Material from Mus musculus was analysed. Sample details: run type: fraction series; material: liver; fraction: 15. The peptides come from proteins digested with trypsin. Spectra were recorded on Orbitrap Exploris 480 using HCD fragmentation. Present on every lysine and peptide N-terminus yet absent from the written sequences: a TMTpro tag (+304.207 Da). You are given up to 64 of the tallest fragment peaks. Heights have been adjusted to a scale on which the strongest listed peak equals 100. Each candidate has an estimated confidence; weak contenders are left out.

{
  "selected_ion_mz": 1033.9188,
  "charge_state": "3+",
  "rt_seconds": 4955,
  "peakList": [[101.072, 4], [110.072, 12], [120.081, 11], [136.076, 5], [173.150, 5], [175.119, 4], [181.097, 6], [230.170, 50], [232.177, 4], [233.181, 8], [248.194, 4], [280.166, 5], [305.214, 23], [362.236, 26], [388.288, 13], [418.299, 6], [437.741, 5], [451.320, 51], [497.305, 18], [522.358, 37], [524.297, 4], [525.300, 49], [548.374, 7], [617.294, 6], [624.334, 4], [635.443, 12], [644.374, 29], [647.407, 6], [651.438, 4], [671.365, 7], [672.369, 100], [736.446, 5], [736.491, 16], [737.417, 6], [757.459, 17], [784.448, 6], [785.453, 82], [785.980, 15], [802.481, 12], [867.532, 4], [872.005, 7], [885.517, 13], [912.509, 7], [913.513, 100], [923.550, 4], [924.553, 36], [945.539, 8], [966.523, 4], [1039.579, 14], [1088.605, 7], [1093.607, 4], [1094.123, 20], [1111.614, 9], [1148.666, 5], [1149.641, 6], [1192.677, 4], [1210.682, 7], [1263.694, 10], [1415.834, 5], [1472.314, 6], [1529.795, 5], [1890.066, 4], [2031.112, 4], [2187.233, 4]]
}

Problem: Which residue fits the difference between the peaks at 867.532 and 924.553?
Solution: The interval measures 57.021 and matches glycine (G), residue mass 57.021.

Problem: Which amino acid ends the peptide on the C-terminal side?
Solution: Lysine, symbol K.

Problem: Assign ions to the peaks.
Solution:
ion	m/z
Imm-Q	101.072
Imm-F	120.081
Imm-Y	136.076
tag ion	305.214
b1	362.236
y1	451.320
a2	497.305
y2	522.358
b2	525.300
int(PTVFGD)	617.294
y3	635.443
a3	644.374
int(DVK)	647.407
b3	672.369
y8^2	736.446
y4	736.491
a4	757.459
b4	785.453
y9^2	785.980
y5	867.532
y11^2	872.005
a5	885.517
b5	913.513
y6	924.553
y12^2	945.539
y7	1039.579
b14^2	1088.605
b7-H2O	1093.607
y15^2	1094.123
b7	1111.614
y16-NH3^2	1149.641
b8-H2O	1192.677
b8	1210.682
b11	1529.795
y12	1890.066
y15	2187.233

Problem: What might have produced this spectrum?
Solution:
1. GYFIQPTVFGDVKDGMTIAK | 99%

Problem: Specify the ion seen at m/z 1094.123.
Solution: The ion observed at m/z 1094.123 is y15^2. It represents the last 15 residues (PTVFGDVKDGMTIAK), charge 2+.

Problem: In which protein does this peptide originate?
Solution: Aldehyde dehydrogenase, mitochondrial (Aldh2, P47738), residues 397 to 416.